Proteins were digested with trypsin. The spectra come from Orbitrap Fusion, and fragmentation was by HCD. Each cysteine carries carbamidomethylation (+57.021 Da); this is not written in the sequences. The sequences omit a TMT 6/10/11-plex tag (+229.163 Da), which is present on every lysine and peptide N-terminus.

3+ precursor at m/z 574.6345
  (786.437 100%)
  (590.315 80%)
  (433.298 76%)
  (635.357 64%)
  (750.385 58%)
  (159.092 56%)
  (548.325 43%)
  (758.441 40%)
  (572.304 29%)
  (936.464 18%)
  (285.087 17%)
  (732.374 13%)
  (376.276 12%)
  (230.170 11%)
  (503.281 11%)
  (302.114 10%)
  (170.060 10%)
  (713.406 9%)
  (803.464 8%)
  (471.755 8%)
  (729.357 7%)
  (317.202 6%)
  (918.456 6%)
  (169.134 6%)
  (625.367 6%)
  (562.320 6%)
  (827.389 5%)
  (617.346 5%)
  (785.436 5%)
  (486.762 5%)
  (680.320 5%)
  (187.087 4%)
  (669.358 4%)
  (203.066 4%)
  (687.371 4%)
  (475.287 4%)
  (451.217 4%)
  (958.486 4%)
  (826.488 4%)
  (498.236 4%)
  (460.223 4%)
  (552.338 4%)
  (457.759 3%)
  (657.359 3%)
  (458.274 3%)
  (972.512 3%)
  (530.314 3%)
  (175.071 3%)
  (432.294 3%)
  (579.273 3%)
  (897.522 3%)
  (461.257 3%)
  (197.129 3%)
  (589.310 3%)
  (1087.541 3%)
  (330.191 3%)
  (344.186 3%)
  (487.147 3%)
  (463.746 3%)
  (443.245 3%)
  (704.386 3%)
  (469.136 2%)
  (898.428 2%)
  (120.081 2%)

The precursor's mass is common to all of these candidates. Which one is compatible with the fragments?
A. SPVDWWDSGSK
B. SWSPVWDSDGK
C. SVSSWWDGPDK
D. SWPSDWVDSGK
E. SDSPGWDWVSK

SWSPVWDSDGK, candidate B.

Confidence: firm, 99%
Annotated peaks: 786.437 (b5); 590.315 (b3); 433.298 (y2); 635.357 (y4); 750.385 (y5); 159.092 (W immonium); 548.325 (y3); 758.441 (a5); 572.304 (b3-H2O); 936.464 (y6); 732.374 (y5-H2O); 376.276 (y1); 230.170 (intact tag); 503.281 (b2); 302.114 (internal-WD); 317.202 (b1); 918.456 (y6-H2O); 169.134 (internal-PV-CO); 562.320 (a3); 617.346 (y4-H2O); 669.358 (b4-H2O); 203.066 (internal-DS); 687.371 (b4); 475.287 (a2); 498.236 (internal-PVWD); 460.223 (y6-NH3^2+); 972.512 (b6); 530.314 (y3-H2O); 175.071 (internal-DS-CO); 197.129 (internal-PV); 1087.541 (b7)